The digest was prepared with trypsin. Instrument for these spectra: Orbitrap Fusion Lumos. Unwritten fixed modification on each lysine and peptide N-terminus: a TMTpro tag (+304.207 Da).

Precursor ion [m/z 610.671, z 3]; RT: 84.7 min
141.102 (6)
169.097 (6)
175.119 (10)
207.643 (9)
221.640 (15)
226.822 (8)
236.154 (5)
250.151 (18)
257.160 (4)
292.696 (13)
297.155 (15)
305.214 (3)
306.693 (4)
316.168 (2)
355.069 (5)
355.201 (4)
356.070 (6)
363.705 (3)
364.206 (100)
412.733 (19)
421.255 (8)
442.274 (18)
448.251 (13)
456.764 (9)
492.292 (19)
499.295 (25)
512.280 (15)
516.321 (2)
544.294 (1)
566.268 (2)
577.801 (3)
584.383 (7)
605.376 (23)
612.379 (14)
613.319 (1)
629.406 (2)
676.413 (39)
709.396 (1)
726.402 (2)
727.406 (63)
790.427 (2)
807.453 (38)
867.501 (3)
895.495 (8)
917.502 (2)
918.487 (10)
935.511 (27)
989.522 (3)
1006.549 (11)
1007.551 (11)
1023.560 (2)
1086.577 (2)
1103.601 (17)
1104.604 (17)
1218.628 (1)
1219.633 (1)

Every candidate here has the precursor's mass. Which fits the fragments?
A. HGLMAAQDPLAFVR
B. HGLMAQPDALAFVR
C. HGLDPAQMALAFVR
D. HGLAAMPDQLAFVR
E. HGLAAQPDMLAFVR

C, that is, HGLDPAQMALAFVR. Matched fragment ions of the b and y series: 13 for A, 15 for B, 25 for C, 12 for D and 12 for E.

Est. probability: 0.99
Peaks accounted for: PA-CO internal = 141.10, PA internal = 169.10, y1 = 175.12, b1++ = 221.64, b2++ = 250.15, y2-NH3 = 257.16, PAQ internal = 297.16, intact tag = 305.21, b3++ = 306.69, MAL internal = 316.17, b4-H2O++ = 355.20, b4++ = 364.21, b5++ = 412.73, y3 = 421.26, b1 = 442.27, b6++ = 448.25, y4 = 492.29, b2 = 499.30, b7++ = 512.28, b8++ = 577.80, a3 = 584.38, y5 = 605.38, b3 = 612.38, b9++ = 613.32, y6 = 676.41, b4-H2O = 709.40, b4 = 727.41, y7-NH3 = 790.43, y7 = 807.45, a6 = 867.50, b6 = 895.50, y8-NH3 = 918.49, y8 = 935.51, y9-NH3 = 989.52, y9 = 1006.55, y9 iso1 = 1007.55, b7 = 1023.56, y10-NH3 = 1086.58, y10 = 1103.60, y10 iso1 = 1104.60, y11 = 1218.63, y11 iso1 = 1219.63